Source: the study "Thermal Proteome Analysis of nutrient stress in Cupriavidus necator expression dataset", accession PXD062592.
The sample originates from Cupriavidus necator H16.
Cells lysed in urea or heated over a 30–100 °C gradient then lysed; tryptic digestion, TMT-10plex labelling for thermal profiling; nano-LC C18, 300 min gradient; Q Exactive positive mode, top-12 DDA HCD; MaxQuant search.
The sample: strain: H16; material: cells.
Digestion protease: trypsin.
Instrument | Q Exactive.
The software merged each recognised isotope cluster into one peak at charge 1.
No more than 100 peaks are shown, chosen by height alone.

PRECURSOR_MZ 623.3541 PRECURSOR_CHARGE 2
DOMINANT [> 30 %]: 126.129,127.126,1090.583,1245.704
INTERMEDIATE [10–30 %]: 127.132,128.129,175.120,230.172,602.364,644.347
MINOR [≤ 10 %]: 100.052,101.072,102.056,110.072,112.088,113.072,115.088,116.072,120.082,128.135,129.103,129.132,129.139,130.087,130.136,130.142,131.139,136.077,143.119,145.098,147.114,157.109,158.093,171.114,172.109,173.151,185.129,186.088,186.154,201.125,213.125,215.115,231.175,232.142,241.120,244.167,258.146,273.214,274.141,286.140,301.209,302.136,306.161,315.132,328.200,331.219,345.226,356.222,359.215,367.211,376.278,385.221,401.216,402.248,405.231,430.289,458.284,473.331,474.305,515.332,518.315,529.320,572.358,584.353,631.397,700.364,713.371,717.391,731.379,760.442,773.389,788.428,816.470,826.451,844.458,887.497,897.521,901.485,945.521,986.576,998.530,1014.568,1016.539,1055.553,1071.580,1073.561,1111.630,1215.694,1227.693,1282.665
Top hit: [TMT6plex]-EVADSLGLGR
Reliability: 0.99
PTMs: a TMT 6/10/11-plex tag on the N-terminus
Formula: C50[13C]4H93N14[15N]O18
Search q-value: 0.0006
Measured neutral mass: 1244.694 Da
Stretches of unproven order: none
Peaks accounted for:
m/z 1245.704: parent
m/z 126.129: reporter
m/z 127.126: reporter
m/z 127.132: reporter
m/z 602.364: y(6)
m/z 644.347: b(4)
m/z 175.120: y(1)
m/z 230.172: intact tag
m/z 128.129: reporter
m/z 901.485: b(7)
m/z 359.215: b(1)
m/z 128.135: reporter
m/z 731.379: b(5)
m/z 887.497: y(9)
m/z 129.132: reporter
m/z 158.093: y(1)-NH3
m/z 215.115: y(2)-NH3
m/z 331.219: a(1)
m/z 129.139: reporter
m/z 458.284: b(2)
m/z 130.142: reporter
m/z 788.428: y(8)
m/z 529.320: b(3)
m/z 112.088: imm R-NH3
m/z 844.458: b(6)
m/z 131.139: reporter
m/z 130.136: reporter
m/z 102.056: imm E
m/z 713.371: b(5)-H2O
m/z 385.221: y(4)-NH3
m/z 717.391: y(7)
m/z 258.146: internal-SLG
m/z 1014.568: b(8)
m/z 430.289: a(2)
m/z 402.248: y(4)
m/z 515.332: y(5)
m/z 816.470: a(6)
m/z 232.142: y(2)
m/z 328.200: y(3)-NH3
m/z 286.140: internal-VAD
m/z 986.576: a(8)
m/z 157.109: y(1)-H2O
m/z 826.451: b(6)-H2O
m/z 231.175: intact tag 13C
m/z 584.353: y(6)-H2O
m/z 345.226: y(3)
m/z 700.364: y(7)-NH3